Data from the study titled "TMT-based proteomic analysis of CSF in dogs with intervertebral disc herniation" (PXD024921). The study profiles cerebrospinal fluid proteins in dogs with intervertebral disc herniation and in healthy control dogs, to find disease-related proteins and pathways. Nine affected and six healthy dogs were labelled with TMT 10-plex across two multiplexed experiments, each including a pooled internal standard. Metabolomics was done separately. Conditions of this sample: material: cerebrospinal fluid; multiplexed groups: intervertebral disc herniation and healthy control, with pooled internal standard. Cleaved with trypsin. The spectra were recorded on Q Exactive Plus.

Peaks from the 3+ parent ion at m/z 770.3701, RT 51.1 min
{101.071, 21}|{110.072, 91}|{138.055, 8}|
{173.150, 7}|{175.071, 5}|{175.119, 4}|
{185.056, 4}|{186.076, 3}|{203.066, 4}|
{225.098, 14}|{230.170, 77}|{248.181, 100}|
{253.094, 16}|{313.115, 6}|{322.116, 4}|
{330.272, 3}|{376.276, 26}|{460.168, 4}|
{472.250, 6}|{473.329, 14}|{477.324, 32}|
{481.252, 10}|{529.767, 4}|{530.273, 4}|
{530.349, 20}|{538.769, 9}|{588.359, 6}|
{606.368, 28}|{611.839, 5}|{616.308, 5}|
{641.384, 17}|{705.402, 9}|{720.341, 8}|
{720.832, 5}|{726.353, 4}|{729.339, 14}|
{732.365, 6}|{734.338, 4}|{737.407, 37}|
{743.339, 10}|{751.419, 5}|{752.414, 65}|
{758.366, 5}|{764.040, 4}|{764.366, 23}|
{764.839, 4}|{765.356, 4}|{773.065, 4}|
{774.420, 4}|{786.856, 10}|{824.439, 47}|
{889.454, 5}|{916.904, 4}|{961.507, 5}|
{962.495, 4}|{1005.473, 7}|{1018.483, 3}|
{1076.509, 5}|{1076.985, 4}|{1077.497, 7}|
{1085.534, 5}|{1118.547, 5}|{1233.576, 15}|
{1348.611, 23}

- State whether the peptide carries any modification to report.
  Yes, the peptide has a TMT 6/10/11-plex tag on the N-terminus and a TMT 6/10/11-plex tag on K16.

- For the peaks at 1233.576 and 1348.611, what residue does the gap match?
  For a gap of 115.035, the match is aspartate (D), with residue mass 115.027.

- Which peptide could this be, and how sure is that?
  [TMT6plex]-DSQETSQLDDHSMETK[TMT6plex]
Conf.: 99%

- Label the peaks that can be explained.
  101.071 = imm Q; 110.072 = imm H; 225.098 = HS internal; 230.170 = cleaved tag; 253.094 = DH internal; 376.276 = y1; 472.250 = y6-H2O²⁺; 477.324 = y2; 481.252 = y6²⁺; 529.767 = y7-H2O²⁺; 530.273 = y7-H2O²⁺ 13C; 538.769 = y7²⁺; 588.359 = y3-H2O; 606.368 = y3; 734.338 = b11-H2O²⁺; 737.407 = y4; 743.339 = b11²⁺; 764.366 = parent-H2O³⁺; 786.856 = b12²⁺; 824.439 = y5; 916.904 = b14²⁺; 961.507 = y6; 1005.473 = b7; 1118.547 = b8; 1233.576 = b9; 1348.611 = b10

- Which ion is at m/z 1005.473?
  m/z 1005.473 corresponds to b7, i.e. the first 7 residues (DSQETSQ), charge 1+.